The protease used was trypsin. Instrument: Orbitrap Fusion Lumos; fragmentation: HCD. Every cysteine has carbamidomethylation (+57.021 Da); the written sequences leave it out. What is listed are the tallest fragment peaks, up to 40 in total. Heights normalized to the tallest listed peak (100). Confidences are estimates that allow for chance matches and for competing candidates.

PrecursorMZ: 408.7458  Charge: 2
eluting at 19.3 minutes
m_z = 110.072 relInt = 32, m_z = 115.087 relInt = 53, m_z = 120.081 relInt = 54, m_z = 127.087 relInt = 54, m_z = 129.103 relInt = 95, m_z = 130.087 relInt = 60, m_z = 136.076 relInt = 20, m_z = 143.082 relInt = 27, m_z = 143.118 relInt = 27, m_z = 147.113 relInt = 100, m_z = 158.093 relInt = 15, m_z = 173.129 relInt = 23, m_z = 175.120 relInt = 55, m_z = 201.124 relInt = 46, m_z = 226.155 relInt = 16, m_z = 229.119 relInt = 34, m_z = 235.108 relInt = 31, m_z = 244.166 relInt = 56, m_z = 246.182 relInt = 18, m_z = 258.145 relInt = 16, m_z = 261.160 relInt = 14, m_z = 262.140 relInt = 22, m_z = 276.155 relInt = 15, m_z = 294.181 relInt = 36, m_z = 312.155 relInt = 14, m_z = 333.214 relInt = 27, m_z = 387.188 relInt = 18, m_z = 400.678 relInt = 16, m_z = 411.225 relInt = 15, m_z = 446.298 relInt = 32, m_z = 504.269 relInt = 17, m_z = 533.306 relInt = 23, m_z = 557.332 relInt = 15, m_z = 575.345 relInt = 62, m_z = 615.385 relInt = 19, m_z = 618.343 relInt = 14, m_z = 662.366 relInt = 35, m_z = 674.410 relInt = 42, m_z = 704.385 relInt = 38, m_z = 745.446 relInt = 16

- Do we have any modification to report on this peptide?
  The answer is no.

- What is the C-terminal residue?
  Lysine (K)

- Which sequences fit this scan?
  AAVELSVK [firm, 99%]

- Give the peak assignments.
  147.113 = y1; 246.182 = y2; 333.214 = y3; 446.298 = y4; 575.345 = y5; 674.410 = y6; 745.446 = y7; 143.082 = b2; 129.103 = y1-H2O; 130.087 = y1-NH3; 557.332 = y5-H2O; 115.087 = a2

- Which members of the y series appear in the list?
  y1, y2, y3, y4, y5, y6 and y7.

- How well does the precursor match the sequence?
  The m/z should be 408.7449 in theory, so the error is +2.2 ppm.